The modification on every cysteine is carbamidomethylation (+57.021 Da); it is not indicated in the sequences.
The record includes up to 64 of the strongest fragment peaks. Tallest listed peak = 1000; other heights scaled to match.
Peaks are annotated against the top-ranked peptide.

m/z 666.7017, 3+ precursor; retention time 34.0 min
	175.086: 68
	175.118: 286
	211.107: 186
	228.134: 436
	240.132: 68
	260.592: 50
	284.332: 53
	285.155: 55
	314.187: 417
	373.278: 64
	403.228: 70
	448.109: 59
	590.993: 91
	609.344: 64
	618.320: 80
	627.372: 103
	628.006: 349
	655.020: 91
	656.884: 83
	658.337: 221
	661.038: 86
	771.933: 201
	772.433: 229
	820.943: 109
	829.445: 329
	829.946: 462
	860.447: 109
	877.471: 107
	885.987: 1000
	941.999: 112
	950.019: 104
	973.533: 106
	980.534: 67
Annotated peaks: 175.12 [y1], 211.11 [b2-NH3], 228.13 [b2], 403.23 [y3], 590.99 [y15 3+], 656.88 [y11 2+], 771.93 [y13 2+], 772.43 [y13 2+ M+1], 829.45 [y14 2+], 829.95 [y14 2+ M+1], 877.47 [y15-NH3 2+], 885.99 [y15 2+], 950.02 [y16 2+]
Peptide: VQIDTEKNILLGRDIDR
Estimated confidence: 0.90
Calculated mass: 1997.0906 Da | Precursor mass error: -3.6 ppm | Backbone bonds with an ion: 7 of 16 | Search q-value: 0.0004 | Protein match: NADH dehydrogenase subunit G (nuoG, A5FKK1) | Protein positions: 310-326 | Taxon: Flavobacterium johnsoniae

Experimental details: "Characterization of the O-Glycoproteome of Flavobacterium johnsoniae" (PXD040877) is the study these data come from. The origin of the sample is Flavobacterium johnsoniae UW101. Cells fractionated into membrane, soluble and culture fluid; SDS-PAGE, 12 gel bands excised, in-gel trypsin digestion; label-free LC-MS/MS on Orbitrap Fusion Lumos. Sample details: strain: UW101; extract: SDS-PAGE gel bands, trypsin digest. Digest: trypsin. Mass spectrometer: Orbitrap Fusion Lumos.